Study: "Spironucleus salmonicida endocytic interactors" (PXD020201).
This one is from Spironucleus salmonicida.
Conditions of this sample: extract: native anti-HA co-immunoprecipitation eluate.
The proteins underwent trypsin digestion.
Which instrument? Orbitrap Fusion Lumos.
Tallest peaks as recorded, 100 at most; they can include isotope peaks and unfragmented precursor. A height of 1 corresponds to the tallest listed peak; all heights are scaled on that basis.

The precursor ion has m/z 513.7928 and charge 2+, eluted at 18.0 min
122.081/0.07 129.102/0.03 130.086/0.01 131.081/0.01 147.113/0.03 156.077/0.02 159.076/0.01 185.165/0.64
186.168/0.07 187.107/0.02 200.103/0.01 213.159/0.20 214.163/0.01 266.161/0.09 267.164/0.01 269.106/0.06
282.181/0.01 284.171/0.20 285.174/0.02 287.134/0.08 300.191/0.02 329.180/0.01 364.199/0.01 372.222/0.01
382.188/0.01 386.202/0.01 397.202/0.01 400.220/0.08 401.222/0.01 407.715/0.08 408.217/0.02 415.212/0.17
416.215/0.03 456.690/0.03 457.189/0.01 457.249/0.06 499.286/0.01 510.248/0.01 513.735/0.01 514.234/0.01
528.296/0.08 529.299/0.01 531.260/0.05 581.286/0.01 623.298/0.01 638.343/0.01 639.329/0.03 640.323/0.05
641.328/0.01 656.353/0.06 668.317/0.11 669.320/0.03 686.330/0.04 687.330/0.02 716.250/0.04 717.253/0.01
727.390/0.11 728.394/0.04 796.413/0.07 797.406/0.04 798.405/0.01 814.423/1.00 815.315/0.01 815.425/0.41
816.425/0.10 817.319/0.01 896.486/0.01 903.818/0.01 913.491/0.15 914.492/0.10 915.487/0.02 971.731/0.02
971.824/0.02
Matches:
1. IVSAQIMHK: almost certain, 99%
PTMs: none; Molecular formula: C45H79N13O12S; Theoretical neutral mass: 1025.5692 Da; Mass error: +1.8 ppm; Share of listed intensity explained: 86%; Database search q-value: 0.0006; Precursor neutral mass: 1025.571 Da; Order not fixed by the main ion series: none
Peaks accounted for: 814.423 = y7, 185.165 = a2, 815.425 = y7 13C, 213.159 = b2, 284.171 = y2, 415.212 = y3, 913.491 = y8, 727.390 = y6, 816.425 = y7 13C2, 914.492 = y8 13C, 266.161 = y2-H2O, 287.134 = int. SAQ, 407.715 = y7(2+), 528.296 = y4, 400.220 = int. SAQI, 186.168 = a2 13C, 796.413 = y7-H2O, 656.353 = y5, 457.249 = y8(2+), 269.106 = int. MH, 728.394 = y6 13C, 639.329 = y5-NH3, 147.113 = y1, 129.102 = y1-H2O, 416.215 = y3 13C, 408.217 = y7(2+) 13C, 300.191 = b3, 285.174 = y2 13C, 187.107 = int. VS, 915.487 = y8 13C2, 159.076 = int. SA, 214.163 = b2 13C, 529.299 = y4 13C, 131.081 = int. SA-CO, 130.086 = y1-NH3, 200.103 = int. AQ, 499.286 = b5, 401.222 = int. SAQI 13C, 397.202 = y3-H2O, 382.188 = int. IMH, 267.164 = y2-H2O 13C, 510.248 = int. QIMH, 386.202 = int. VSAQ, 282.181 = b3-H2O, 364.199 = y6(2+)